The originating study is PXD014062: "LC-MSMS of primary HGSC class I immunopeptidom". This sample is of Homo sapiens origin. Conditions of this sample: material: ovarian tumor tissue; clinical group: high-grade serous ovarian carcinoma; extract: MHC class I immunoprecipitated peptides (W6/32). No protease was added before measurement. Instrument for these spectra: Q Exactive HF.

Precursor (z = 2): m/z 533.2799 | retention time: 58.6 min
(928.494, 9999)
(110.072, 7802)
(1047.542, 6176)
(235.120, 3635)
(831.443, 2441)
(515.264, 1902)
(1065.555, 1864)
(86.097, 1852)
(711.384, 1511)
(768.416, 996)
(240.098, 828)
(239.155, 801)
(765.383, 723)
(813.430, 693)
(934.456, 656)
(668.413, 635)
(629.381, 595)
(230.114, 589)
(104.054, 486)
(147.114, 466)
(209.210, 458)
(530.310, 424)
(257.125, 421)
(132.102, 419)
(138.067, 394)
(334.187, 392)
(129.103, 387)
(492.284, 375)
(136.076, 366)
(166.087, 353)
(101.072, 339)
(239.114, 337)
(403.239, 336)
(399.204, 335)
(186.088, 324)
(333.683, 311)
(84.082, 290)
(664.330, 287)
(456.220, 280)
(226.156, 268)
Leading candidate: HPSDRPLML
Assignment confidence: confident, 98%
Alternatives: n/a
Modifications: none | Elemental formula: C46H76N14O13S | Intensity explained: 59% | Cleavages seen: 4 of 8 | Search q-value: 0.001 | Protein: Period circadian protein homolog 2 (PER2, O15055) | Residues: 371-379 | Organism: Homo sapiens | Neutral mass: 1064.545 Da | Residues the ladder does not order: S3-D4, R5-M8
Identified fragments: 86.10: imm(L/I), 104.05: imm(M), 110.07: imm(H), 132.10: y_1, 235.12: b_2, 456.22: int. PSDR, 629.38: y_5, 813.43: y_7-18, 831.44: y_7, 928.49: y_8, 934.46: b_8, 1065.56: p